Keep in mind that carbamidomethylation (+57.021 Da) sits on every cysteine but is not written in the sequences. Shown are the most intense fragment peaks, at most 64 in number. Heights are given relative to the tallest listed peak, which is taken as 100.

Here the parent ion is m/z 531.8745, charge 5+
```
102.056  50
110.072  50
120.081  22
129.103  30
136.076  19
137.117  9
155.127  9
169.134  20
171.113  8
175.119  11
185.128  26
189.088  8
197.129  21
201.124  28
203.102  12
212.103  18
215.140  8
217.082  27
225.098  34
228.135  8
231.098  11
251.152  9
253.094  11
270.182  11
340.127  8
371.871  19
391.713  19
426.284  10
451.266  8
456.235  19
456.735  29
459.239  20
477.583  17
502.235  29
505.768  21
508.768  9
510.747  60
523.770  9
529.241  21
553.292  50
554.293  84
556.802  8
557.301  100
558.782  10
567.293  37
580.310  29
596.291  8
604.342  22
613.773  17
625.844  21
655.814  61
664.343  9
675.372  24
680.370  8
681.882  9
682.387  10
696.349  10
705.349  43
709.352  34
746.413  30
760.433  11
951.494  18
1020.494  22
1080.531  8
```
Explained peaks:
175.12	y1 +R
451.27	y3 +YI
580.31	y4 +E
709.35	y5 +E
951.49	y7 +NK
1080.53	y8 +E
655.81	y10++ +TE
705.35	y11++ +V
225.10	b2 +SH
340.13	b3 +D
1020.49	b10
510.75	b10++
567.29	b11++ +I
596.29	y9-H2O++
696.35	y11-H2O++
502.24	b10-NH3++
102.06	immonium E
110.07	immonium H
136.08	immonium Y
Suggested sequence: SHDLKPNGGNILVTEENKEEYIR
Est. probability: 0.99
Modifications: none
Molecular formula: C114H183N33O40
Theoretical neutral mass: 2654.3300 Da
Bonds covered: 12 of 22
Protein: E3 ubiquitin-protein ligase Itchy homolog (ITCH, Q96J02)
Residues: 717-739
Neutral mass: 2654.336 Da
Residues whose order the peaks leave open: S1-H2, L4-N10, T14-E15, N17-K18, Y21-I22

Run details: The biological source of the sample is Homo sapiens. Sample conditions: material: cultured cells; method: SILAC triplex (light, medium, heavy), Q Exactive HCD DDA; mixed cell types: embryonic stem cells, embryonic stem cell-derived MSC, bone marrow-derived MSC; extract: nuclear protein fraction; fraction: 3. Proteins were digested with trypsin. Precursor fragmentation: HCD.